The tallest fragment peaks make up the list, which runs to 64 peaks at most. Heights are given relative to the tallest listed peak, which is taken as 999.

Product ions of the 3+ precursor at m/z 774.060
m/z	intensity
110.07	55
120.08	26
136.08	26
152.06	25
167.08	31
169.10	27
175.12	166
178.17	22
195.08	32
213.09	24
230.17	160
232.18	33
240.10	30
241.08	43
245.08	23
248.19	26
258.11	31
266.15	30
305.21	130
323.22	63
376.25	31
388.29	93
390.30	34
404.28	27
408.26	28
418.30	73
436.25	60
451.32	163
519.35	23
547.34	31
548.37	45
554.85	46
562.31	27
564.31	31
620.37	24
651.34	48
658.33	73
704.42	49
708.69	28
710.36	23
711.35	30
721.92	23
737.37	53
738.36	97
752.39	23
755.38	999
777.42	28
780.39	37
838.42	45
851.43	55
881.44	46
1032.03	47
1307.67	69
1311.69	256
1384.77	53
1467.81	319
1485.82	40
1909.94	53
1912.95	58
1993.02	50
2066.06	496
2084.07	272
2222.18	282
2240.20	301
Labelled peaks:
175.12 y1
658.33 y5
755.38 y6
436.25 b1
564.31 b2
651.34 b3
780.39 b4
881.44 b5
1384.77 b7
737.37 y6-H2O
738.36 y6-NH3
838.42 y7-H3PO4
1467.81 b8-H3PO4
408.26 a1
752.39 a4
266.15 PPA internal
305.21 cleaved tag
Sequences that fit:
1. [TMTpro]-MQSETAK[TMTpro]T[Phospho]PPAWER 99%
Modifications: a TMTpro tag on the N-terminus, a TMTpro tag on K7 and phosphorylation on T8
Bonds covered: 9 of 13
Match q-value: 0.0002
Measured neutral mass: 2319.158 Da
Order not shown by the fragments: A6-K7, P10-E13

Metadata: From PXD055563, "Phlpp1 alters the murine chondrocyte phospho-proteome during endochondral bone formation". The biological material was derived from Mus musculus. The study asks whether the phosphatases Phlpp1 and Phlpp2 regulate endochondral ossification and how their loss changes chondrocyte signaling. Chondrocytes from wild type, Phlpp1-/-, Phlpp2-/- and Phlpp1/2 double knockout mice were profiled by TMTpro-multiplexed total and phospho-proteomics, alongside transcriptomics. Sample details: material: chondrocytes; extract: phosphopeptide enriched (Fe-NTA); fraction: 11. Cleavage enzyme: trypsin. The data come from Orbitrap Fusion Lumos.